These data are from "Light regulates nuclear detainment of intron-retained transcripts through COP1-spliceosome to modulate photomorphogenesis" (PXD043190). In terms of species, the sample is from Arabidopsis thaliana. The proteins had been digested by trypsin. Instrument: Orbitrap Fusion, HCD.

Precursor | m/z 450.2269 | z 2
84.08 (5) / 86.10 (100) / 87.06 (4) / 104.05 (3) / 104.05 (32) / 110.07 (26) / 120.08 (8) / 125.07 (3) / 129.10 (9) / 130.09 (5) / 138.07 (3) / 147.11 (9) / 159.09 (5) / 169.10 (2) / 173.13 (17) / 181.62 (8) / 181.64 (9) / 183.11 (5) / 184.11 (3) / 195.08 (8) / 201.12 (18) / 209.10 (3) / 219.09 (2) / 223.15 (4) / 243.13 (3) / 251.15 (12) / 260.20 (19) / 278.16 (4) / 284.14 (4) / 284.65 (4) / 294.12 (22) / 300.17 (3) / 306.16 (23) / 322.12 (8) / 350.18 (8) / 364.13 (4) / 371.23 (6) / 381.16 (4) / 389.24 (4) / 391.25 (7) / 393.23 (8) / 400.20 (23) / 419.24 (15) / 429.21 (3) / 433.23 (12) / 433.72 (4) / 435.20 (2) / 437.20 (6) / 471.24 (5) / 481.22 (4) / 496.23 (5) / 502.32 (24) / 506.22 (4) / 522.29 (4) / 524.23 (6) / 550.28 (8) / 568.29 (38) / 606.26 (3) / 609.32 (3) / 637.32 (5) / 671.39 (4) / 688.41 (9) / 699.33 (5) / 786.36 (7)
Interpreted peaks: y3 +HLM = 400.20, y4 +A = 471.24, y5 +P = 568.29, y5^2 = 284.65, y6 +M = 699.33, y7 +S = 786.36, b2 +IS = 201.12, b4 +MP = 429.21, b6 +AH = 637.32, b2-18 = 183.11, a2 = 173.13, a6 = 609.32, int. PA = 169.10, int. AH = 209.10, int. HL-28 = 223.15, int. HL = 251.15, int. PAH = 306.16, int. PAHL = 419.24, int. MPAH = 437.20, immonium L/I = 86.10, immonium M = 104.05, immonium H = 110.07
Sequence: ISMPAHLM, probability 0.99
Mods: none; Chemical formula: C39H66N10O10S2; Matched intensity: 56%